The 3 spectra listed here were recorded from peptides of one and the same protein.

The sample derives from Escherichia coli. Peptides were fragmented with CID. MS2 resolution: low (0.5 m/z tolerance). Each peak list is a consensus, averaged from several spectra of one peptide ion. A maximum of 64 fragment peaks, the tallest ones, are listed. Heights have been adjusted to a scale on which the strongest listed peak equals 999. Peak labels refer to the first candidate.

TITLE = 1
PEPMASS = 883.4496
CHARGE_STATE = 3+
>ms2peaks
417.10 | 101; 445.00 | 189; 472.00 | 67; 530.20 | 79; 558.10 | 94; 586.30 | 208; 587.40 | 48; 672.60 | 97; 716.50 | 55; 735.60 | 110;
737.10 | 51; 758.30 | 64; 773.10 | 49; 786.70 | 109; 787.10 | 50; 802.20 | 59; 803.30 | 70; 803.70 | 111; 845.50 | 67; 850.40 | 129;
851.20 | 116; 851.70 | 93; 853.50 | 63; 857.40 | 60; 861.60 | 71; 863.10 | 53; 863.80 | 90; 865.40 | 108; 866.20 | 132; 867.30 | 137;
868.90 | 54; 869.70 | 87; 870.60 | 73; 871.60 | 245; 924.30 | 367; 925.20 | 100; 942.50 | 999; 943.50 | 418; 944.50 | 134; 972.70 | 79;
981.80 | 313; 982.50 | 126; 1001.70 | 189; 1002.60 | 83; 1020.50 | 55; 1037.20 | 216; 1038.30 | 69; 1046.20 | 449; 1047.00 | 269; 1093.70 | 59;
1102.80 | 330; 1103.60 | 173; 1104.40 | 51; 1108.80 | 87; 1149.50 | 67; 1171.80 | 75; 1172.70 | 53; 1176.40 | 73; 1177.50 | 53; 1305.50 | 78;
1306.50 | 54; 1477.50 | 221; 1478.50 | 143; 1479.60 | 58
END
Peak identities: {"716.50": "y6", "942.50": "y8", "737.10": "y13++", "786.70": "y14++", "850.40": "y15++", "924.30": "y16++", "981.80": "y17++", "1046.20": "y18++", "1102.80": "y19++", "735.60": "y19+++", "803.70": "y21+++", "445.00": "b4", "558.10": "b5", "802.20": "b7", "1176.40": "b10", "1305.50": "b11", "1477.50": "b13", "417.10": "a4", "586.30": "y10++ or y5-NH3", "672.60": "y12++ or b12-H2O++", "943.50": "y8 M+1", "1177.50": "b10 M+1", "1306.50": "b11 M+1", "1478.50": "b13 M+1"}
Sequence: E[Glu->pyro-Glu]EGFIEDFKVEGDTKPELELTLK
Est. probability: 0.99

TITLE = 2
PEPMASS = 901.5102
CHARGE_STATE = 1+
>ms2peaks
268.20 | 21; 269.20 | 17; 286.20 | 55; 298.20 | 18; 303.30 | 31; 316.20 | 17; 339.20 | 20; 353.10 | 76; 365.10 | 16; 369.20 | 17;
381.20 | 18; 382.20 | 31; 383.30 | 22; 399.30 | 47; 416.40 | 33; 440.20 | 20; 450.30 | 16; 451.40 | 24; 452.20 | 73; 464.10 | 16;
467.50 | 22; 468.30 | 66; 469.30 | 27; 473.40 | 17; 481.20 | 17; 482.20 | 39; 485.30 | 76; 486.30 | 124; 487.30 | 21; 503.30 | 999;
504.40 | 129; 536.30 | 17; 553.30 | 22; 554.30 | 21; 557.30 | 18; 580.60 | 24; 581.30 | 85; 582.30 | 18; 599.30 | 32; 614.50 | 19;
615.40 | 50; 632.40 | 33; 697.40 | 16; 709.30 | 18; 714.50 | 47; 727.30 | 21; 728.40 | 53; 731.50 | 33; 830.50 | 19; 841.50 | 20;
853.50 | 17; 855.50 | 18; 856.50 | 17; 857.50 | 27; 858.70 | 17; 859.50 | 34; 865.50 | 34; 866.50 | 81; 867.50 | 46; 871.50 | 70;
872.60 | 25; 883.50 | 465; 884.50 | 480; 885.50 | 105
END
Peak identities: {"503.30": "y4", "486.30": "b5", "468.30": "b5-H2O", "581.30": "b6-H2O", "883.50": "prec-H2O", "884.50": "prec-NH3", "469.30": "b5-H2O M+1", "487.30": "b5 M+1", "504.40": "y4 M+1", "582.30": "b6-H2O M+1"}
Sequence: AVVESIQR
Est. probability: 0.99

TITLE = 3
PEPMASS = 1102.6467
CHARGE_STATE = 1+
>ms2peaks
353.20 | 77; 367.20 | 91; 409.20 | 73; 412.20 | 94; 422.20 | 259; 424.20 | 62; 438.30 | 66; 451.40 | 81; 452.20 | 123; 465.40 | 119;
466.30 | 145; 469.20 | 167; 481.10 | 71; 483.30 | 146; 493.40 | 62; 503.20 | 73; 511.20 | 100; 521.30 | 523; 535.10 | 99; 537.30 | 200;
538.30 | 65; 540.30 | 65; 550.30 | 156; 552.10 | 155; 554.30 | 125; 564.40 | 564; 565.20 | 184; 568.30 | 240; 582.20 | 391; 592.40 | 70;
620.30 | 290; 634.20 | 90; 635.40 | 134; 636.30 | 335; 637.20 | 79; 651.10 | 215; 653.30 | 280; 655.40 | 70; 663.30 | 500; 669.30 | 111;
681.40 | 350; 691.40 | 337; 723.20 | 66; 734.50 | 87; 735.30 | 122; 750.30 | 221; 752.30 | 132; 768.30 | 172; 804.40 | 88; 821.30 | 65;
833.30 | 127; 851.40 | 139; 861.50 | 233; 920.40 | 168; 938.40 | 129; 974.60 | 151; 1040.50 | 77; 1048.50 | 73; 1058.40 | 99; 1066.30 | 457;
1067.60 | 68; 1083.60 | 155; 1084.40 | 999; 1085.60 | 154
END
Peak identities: {"422.20": "y4", "521.30": "y5", "620.30": "y6", "691.40": "y7", "804.40": "y8", "861.50": "y9", "974.60": "y10", "412.20": "b5", "483.30": "b6", "582.20": "b7", "681.40": "b8", "564.40": "b7-H2O", "663.30": "b8-H2O", "851.40": "b10-H2O", "554.30": "a7"}
Sequence: AGLGIAVVSTSK
Est. probability: 0.99

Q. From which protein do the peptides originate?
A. Small ribosomal subunit protein uS8 (rpsH, P0A7W7).

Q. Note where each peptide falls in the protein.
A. EEGFIEDFKVEGDTKPELELTLK (42-64), AVVESIQR (70-77), AGLGIAVVSTSK (97-108).

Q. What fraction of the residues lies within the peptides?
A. 43 of its 130 residues (33%).